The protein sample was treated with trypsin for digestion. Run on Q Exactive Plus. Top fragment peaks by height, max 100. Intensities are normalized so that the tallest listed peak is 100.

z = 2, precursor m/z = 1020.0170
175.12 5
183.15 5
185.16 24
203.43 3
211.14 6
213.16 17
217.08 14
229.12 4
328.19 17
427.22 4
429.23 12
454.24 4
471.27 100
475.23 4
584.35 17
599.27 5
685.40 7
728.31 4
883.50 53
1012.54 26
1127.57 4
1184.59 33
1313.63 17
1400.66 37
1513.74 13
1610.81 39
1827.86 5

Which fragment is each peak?
175.12 [y1]; 471.27 [y4]; 584.35 [y5]; 685.40 [y6]; 883.50 [y8]; 1012.54 [y9]; 1127.57 [y10]; 1184.59 [y11]; 1313.63 [y12]; 1400.66 [y13]; 1513.74 [y14]; 1610.81 [y15]; 213.16 [b2]; 328.19 [b3]; 429.23 [b4]; 454.24 [y4-17]; 185.16 [a2]; 183.15 [internal PL-28]; 211.14 [internal PL]; 217.08 [internal DT]; 229.12 [internal LD]; 427.22 [internal LDTP]; 599.27 [internal PLSEGD]

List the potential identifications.
VLDTPLSEGDEPTTLPAQR
Reliability: near certain, 99%
Other candidates: none found